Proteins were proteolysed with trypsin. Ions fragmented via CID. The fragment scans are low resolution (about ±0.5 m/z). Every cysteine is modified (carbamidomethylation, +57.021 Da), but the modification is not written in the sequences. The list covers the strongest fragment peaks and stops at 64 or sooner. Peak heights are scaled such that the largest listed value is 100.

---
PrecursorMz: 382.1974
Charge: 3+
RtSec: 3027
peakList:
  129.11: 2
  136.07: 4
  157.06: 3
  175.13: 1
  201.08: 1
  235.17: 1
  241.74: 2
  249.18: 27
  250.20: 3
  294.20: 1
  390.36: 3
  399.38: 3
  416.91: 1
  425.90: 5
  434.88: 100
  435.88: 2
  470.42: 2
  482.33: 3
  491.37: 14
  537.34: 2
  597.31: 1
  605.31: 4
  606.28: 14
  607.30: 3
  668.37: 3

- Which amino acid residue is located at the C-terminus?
  R, that is, arginine.

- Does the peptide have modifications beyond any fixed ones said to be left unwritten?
  No modifications to list.

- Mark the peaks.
  241.74: y_4 2+
249.18: a_2
390.36: y_7-H2O 2+
399.38: y_7 2+
425.90: y_8-H2O 2+
434.88: y_8 2+
482.33: y_4
491.37: y_9 2+
597.31: y_5
668.37: y_6

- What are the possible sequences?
  YLAEADGIHR
ID confidence: almost certain